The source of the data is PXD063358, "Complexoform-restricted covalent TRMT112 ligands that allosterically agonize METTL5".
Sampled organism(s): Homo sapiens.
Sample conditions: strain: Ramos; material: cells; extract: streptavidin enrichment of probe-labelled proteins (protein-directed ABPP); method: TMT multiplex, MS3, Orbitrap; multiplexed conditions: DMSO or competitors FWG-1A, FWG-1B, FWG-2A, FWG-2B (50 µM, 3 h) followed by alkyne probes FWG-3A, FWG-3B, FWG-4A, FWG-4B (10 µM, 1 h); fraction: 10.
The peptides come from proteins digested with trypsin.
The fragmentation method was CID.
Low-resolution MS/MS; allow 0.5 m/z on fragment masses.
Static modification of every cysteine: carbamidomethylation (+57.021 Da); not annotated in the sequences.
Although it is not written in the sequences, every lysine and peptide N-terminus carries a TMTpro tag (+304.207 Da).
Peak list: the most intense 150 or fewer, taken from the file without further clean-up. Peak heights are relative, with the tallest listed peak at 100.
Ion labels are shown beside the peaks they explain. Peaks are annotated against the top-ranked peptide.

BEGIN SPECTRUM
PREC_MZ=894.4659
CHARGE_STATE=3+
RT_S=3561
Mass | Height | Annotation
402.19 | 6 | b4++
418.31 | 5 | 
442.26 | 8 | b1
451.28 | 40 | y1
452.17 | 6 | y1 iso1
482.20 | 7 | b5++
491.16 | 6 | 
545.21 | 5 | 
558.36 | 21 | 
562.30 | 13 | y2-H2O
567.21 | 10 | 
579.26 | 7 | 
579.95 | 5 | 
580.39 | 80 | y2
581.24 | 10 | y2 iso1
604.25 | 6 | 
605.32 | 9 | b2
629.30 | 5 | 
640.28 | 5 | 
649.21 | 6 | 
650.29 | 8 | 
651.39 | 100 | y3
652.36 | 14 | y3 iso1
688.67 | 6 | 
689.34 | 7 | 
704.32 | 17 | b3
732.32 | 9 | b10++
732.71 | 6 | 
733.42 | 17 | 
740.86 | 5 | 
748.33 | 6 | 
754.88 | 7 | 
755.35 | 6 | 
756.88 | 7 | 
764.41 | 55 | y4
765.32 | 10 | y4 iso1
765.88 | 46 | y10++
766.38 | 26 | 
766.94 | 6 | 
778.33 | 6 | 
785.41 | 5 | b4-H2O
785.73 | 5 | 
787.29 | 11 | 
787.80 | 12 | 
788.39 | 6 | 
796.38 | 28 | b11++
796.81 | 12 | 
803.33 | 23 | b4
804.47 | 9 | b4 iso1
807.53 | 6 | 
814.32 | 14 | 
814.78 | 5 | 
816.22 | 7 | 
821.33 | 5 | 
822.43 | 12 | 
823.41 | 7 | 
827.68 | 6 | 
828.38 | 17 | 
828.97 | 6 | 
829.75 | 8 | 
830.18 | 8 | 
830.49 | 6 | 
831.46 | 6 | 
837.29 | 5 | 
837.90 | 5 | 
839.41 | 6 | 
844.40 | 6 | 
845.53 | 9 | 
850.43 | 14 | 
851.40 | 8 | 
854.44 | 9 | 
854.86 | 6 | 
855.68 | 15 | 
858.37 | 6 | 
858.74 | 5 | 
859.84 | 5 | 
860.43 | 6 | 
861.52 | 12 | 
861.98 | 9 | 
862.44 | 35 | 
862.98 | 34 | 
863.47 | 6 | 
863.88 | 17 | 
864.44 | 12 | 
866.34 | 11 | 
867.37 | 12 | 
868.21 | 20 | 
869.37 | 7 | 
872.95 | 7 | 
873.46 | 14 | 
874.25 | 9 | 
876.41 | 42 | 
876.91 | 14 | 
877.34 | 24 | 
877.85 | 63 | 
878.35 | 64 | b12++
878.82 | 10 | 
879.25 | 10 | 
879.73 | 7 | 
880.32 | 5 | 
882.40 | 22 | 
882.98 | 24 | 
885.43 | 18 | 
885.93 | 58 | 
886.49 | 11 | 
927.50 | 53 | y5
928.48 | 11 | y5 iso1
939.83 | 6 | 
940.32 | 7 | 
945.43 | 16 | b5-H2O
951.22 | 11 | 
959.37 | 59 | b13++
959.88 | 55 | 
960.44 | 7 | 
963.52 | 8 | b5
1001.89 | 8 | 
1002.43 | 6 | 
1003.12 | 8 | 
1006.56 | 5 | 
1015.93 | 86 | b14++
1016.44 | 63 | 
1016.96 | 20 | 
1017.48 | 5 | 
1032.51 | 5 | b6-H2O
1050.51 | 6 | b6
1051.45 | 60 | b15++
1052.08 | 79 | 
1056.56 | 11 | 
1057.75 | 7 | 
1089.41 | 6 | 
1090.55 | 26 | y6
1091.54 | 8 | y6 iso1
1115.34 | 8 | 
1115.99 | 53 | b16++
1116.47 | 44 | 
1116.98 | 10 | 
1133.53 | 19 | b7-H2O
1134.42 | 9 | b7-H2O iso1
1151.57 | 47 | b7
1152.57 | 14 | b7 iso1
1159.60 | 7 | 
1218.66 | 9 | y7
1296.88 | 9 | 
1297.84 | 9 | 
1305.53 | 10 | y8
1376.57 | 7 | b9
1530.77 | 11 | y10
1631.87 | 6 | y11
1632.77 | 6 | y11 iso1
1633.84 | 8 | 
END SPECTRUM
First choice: HYVVCSTPQSQYYLAEK
ID confidence: high, 99%
Elemental formula: C109[13C]14H187N25[15N]4O35S
Matched intensity: 44%
Bonds covered: 15 of 16
Species: Homo sapiens
Neutral mass: 2680.376 Da